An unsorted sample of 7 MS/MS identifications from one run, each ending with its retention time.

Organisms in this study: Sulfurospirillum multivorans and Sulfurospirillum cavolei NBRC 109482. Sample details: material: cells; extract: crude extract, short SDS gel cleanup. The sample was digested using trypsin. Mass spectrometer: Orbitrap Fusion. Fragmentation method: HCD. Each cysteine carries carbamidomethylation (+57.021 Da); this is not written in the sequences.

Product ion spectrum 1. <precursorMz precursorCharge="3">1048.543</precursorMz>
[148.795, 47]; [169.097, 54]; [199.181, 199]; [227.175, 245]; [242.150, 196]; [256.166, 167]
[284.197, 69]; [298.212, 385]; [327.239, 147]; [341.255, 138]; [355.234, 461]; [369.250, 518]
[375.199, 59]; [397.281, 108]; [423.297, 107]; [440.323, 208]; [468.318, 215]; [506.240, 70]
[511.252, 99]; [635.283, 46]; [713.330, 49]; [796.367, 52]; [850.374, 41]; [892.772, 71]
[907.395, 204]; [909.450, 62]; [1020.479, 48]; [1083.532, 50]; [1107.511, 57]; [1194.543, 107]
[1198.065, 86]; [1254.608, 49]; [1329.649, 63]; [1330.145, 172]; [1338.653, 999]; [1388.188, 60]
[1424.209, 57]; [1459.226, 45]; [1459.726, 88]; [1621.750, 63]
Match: LLAAVPAINDMATIKGEQISSIGSQEMNNK
Estimated confidence: confident, 99%
Assignments: 169.097 int PA, 199.181 a2, 227.175 b2, 242.150 int QI, 256.166 int LAA, 298.212 b3, 341.255 a4, 355.234 int LAAV, 369.250 b4, 375.199 y3, 440.323 a5, 468.318 b5, 506.240 y4, 511.252 int PAIND, 635.283 y5, 850.374 y7, 907.395 y8, 1020.479 y9, 1083.532 y20(2+), 1107.511 y10, 1194.543 y11, 1198.065 y22(2+), 1254.608 y23(2+), 1329.649 y25-H2O(2+), 1330.145 y25-NH3(2+), 1338.653 y25(2+), 1388.188 y26(2+), 1459.226 y28(2+), 1459.726 y28(2+) M+1, 1621.750 y15
tR = 68.3 min

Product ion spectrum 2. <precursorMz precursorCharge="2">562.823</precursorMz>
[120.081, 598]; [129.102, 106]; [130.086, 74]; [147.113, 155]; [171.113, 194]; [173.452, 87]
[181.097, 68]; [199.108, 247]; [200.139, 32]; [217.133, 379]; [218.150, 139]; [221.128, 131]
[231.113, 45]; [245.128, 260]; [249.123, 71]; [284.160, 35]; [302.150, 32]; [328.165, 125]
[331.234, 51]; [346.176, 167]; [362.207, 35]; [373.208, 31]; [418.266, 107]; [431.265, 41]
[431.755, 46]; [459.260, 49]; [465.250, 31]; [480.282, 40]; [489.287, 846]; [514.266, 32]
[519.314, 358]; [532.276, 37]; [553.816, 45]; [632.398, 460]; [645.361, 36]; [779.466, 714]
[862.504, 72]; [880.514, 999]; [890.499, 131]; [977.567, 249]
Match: FPTFITSLAK
Estimated confidence: confident, 99%
Assignments: 120.081 imm(F), 129.102 y1-H2O, 130.086 y1-NH3, 147.113 y1, 171.113 int PT-CO, 181.097 int PT-H2O, 199.108 int PT, 200.139 y2-H2O, 217.133 a2, 218.150 y2, 221.128 int TF-CO, 231.113 int TF-H2O, 245.128 b2, 249.123 int TF, 328.165 b3-H2O, 331.234 y3, 346.176 b3, 362.207 int TFI, 373.208 int TSLA, 418.266 y4, 431.755 y8-H2O(2+), 459.260 int PTFI, 480.282 y9-H2O(2+), 489.287 y9(2+), 519.314 y5, 553.816 precursor-H2O(2+), 632.398 y6, 779.466 y7, 862.504 y8-H2O, 880.514 y8, 977.567 y9
tR = 63.2 min

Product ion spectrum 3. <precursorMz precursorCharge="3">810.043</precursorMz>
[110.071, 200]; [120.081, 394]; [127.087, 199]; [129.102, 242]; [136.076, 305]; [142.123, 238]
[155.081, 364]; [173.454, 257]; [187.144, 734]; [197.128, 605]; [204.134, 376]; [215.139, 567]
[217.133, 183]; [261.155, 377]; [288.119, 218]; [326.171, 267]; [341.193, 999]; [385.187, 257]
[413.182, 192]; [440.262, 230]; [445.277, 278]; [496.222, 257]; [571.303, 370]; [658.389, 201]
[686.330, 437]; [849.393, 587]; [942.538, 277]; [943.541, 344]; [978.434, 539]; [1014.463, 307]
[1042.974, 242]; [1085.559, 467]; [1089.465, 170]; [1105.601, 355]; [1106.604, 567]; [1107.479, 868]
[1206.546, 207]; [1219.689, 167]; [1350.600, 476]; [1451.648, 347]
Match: ITEGPFANFTGSVEEYDMVHGK
Estimated confidence: confident, 99%
Assignments: 110.071 imm(H), 120.081 imm(F), 127.087 int GP-CO, 129.102 y1-H2O, 136.076 imm(Y), 155.081 int GP, 187.144 a2, 197.128 b2-H2O, 204.134 y2, 215.139 b2, 288.119 int TEG, 326.171 b3-H2O, 341.193 y3, 440.262 y4, 571.303 y5, 686.330 y6, 849.393 y7, 978.434 y8, 1014.463 y18(2+), 1042.974 y19(2+), 1089.465 y9-H2O, 1107.479 y9, 1206.546 y10, 1350.600 y12, 1451.648 y13
tR = 64.8 min

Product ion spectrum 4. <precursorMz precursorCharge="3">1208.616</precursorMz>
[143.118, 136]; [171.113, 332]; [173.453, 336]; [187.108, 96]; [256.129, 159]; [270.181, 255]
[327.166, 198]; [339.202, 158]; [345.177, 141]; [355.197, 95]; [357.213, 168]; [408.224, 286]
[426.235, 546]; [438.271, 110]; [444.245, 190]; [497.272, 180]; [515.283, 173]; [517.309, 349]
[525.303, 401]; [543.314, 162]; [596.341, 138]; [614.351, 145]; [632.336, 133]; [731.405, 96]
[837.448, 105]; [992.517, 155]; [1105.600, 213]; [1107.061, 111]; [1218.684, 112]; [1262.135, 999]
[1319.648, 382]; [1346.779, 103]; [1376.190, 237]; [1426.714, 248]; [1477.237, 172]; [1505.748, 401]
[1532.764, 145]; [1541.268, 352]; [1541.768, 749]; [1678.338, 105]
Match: AVVSSVAGTTIDPVDESIEYEDKILNFVDTAGLR
Estimated confidence: confident, 99%
Assignments: 143.118 a2, 171.113 b2, 187.108 int VS, 270.181 b3, 339.202 b4-H2O, 345.177 int SSVA, 357.213 b4, 426.235 b5-H2O, 444.245 b5, 517.309 y5, 525.303 b6-H2O, 543.314 b6, 596.341 b7-H2O, 614.351 b7, 632.336 y6, 731.405 y7, 992.517 y9, 1105.600 y10, 1218.684 y11, 1262.135 y22(2+), 1319.648 y23(2+), 1346.779 y12, 1376.190 y24(2+), 1426.714 y25(2+), 1477.237 y26(2+), 1505.748 y27(2+), 1532.764 y28-NH3(2+), 1541.268 y28(2+), 1541.768 b16
tR = 95.3 min

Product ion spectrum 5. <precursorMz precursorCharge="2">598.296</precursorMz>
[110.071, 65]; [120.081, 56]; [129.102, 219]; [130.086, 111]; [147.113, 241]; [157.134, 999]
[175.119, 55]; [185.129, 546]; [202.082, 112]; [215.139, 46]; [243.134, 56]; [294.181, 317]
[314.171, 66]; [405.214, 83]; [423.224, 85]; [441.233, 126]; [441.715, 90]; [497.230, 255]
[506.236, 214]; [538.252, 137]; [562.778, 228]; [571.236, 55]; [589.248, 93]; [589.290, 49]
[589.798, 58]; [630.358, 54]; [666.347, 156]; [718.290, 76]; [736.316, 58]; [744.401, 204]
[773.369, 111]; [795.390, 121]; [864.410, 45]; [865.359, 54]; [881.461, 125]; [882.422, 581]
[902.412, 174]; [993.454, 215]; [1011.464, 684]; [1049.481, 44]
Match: ALESEKDEFK
Estimated confidence: confident, 99%
Assignments: 120.081 imm(F), 129.102 y1-H2O, 130.086 y1-NH3, 147.113 y1, 157.134 a2, 185.129 b2, 215.139 int LE-CO, 243.134 int LE, 294.181 y2, 314.171 b3, 405.214 y3-H2O, 423.224 y3, 441.715 y7(2+), 497.230 y8-H2O(2+), 506.236 y8(2+), 538.252 y4, 562.778 y9(2+), 589.290 precursor-H2O(2+), 666.347 y5, 773.369 b7, 795.390 y6, 864.410 y7-H2O, 882.422 y7, 902.412 b8, 993.454 y8-H2O, 1011.464 y8, 1049.481 b9
tR = 22.1 min

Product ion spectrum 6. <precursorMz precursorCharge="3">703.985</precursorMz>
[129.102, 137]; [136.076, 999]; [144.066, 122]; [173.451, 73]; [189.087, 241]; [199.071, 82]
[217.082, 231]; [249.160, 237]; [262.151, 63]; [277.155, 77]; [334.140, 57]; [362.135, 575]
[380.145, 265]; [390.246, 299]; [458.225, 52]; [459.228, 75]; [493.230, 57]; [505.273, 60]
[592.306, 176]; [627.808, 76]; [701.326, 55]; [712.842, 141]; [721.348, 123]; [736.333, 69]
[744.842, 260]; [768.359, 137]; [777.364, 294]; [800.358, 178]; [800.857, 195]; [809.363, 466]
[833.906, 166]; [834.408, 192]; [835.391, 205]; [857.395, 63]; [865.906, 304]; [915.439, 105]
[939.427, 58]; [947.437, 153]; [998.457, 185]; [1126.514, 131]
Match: DTYIESM(ox)KQYNESDSRK
Estimated confidence: confident, 99%
Assignments: 129.102 y1-H2O, 136.076 imm(Y), 189.087 a2, 199.071 b2-H2O, 217.082 b2, 249.160 int YI-CO, 277.155 int YI, 362.135 b3-H2O, 380.145 b3, 390.246 y3, 493.230 b4, 505.273 y4, 592.306 y5, 627.808 y10(2+), 701.326 y11(2+), 712.842 y12-CH4SO(2+), 721.348 y6, 736.333 y12-NH3(2+), 744.842 y12(2+), 777.364 y13-CH4SO(2+), 800.358 y13-H2O(2+), 800.857 y13-NH3(2+), 809.363 y13(2+), 833.906 y14-CH4SO(2+), 834.408 y14-CH4SO(2+) M+1, 835.391 y7, 857.395 y14-NH3(2+), 865.906 y14(2+), 915.439 y15-CH4SO(2+), 947.437 y15(2+), 998.457 y8, 1126.514 y9
tR = 22.9 min

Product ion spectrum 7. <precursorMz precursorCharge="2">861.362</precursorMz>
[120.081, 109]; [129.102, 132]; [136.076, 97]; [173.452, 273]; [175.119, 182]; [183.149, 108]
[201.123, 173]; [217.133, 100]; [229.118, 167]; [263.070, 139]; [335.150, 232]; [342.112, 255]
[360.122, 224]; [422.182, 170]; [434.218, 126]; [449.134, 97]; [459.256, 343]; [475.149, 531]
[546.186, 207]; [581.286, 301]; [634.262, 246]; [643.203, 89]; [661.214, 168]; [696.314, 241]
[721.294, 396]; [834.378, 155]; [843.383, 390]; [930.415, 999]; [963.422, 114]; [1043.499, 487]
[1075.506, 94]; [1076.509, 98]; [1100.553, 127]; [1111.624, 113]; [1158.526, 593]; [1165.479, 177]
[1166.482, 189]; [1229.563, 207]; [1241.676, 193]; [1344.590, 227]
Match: ETM(ox)DADLSFDFVCR
Estimated confidence: confident, 99%
Assignments: 120.081 imm(F), 175.119 y1, 201.123 int LS, 263.070 int M(ox)D, 335.150 y2, 360.122 b3-H2O, 434.218 y3, 449.134 int M(ox)DAD, 475.149 b4-H2O, 546.186 b5-H2O, 581.286 y4, 661.214 b6-H2O, 696.314 y5, 843.383 y6, 930.415 y7, 1043.499 y8, 1158.526 y9, 1229.563 y10, 1344.590 y11
Probable second peptide in the scan: VEFGVDKEGNILLSDEISPDSCR, 3+, precursor 860.42. Ions: 229.118 b2, 422.182 y3, 634.262 y5, 721.294 y6, 834.378 y7, 963.422 y8, 1075.506 b10, 1165.479 y10
tR = 63.6 min